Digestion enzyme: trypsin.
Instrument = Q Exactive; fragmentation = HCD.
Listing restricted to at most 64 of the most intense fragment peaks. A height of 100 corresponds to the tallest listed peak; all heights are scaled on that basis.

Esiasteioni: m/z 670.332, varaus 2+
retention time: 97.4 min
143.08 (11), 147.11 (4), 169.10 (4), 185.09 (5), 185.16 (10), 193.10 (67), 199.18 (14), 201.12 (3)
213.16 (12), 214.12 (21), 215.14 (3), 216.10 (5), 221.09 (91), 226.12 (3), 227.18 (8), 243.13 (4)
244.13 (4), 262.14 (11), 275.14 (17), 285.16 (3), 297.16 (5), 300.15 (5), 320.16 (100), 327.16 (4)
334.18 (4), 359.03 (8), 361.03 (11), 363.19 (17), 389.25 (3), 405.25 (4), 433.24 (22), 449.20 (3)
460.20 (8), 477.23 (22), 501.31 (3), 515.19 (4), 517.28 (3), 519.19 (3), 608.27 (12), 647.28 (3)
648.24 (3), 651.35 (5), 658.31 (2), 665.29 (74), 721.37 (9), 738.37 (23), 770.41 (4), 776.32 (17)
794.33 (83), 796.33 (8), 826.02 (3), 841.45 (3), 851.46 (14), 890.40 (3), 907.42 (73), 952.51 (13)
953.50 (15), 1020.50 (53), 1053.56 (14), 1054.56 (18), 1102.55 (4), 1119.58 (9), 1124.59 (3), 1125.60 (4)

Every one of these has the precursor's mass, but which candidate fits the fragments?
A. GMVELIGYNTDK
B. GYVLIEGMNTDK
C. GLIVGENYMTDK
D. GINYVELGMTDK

Which one? B, GYVLIEGMNTDK.

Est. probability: 0.99
Annotation: b(3) 320.16, b(2) 221.09, y(7) 794.33, y(6) 665.29, y(8) 907.42, a(2) 193.10, y(9) 1020.50, b(4) 433.24, y(4) 477.23, y(7)-H2O 776.32, y(3) 363.19, internal LI-CO 199.18, internal VL 213.16, y(5) 608.27, y(2) 262.14, internal VL-CO 185.16, y(4)-NH3 460.20, internal LI 227.18, internal NT 216.10, internal IEG 300.15, a(4) 405.25, y(1) 147.11, y(2)-H2O 244.13, y(10)-NH3 1102.55, internal IE 243.13, y(6)-H2O 647.28, internal IE-CO 215.14